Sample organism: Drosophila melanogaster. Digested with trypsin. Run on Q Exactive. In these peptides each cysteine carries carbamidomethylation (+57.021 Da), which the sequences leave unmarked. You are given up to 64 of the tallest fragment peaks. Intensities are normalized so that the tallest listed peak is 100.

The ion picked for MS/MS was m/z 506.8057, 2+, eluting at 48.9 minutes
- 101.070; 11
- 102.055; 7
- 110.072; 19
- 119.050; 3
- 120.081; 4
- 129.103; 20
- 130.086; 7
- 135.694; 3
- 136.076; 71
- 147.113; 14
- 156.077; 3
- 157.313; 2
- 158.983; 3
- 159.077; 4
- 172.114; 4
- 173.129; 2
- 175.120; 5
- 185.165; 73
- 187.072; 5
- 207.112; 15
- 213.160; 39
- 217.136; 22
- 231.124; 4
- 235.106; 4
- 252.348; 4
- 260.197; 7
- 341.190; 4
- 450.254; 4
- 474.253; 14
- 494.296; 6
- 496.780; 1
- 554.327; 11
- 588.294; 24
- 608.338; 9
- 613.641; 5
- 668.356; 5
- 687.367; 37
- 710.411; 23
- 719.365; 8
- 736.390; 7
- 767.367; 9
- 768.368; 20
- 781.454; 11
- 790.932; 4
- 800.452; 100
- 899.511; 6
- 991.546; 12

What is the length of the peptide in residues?
It contains 9 residues.

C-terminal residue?
Lysine (K).

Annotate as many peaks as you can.
  800.452 y7
  185.165 a2
  213.160 b2
  687.367 y6
  588.294 y5
  129.103 y1-H2O
  147.113 y1
  474.253 y4
  130.086 y1-NH3
  102.055 imm(E)
  899.511 y8

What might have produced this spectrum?
LVIVNPTEK [confident]